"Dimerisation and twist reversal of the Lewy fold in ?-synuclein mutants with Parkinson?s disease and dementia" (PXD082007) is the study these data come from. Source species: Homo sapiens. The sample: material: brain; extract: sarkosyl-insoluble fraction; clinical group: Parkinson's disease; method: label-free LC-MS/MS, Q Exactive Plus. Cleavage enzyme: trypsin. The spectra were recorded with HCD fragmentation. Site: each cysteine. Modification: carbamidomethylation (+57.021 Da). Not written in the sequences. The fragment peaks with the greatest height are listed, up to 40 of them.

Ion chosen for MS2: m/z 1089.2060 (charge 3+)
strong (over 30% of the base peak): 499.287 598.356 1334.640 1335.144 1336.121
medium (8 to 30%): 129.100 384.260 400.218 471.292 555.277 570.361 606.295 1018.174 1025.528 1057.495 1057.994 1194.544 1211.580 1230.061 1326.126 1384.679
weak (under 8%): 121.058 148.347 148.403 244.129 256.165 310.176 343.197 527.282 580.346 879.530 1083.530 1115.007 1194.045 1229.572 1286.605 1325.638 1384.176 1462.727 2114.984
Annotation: y2 +YK (310.176), y10 (1211.580), y10²⁺ (606.295), y19²⁺ (1057.495), y20²⁺ +D (1115.007), y22²⁺ +GT (1194.045), y23²⁺ +A (1229.572), y25²⁺ +PL (1334.640), y26²⁺ +V (1384.176), b3 +VDK (343.197), b4 +G (400.218), b5 +V (499.287), b6 +V (598.356), b9 +PLA (879.530), y10-NH3 (1194.544), y25-H2O²⁺ (1325.638), y25-NH3²⁺ (1326.126), b6-H2O (580.346), a5 (471.292), a6 (570.361), parent-NH3³⁺ (1083.530), int. DK (244.129), int. GVV (256.165), int. KGVV (384.260), int. PLAGTD (555.277), y19²⁺ M+1 (1057.994), y25²⁺ M+1 (1335.144), y26²⁺ M+1 (1384.679)
Sequences that fit: {"VDKGVVPLAGTDGETTTQGLDGLSERCAQYK": "fairly confident"}
PTMs: only the fixed ones
Error: +0.9 ppm
Cleavages seen: 10 of 30
From protein: Fructose-bisphosphate aldolase C (ALDOC, P09972)
Precursor neutral mass: 3264.596 Da
Residues whose order the peaks leave open: V1-K3, P7-L8, G10-T11, G13-D21, G22-Q29, Y30-K31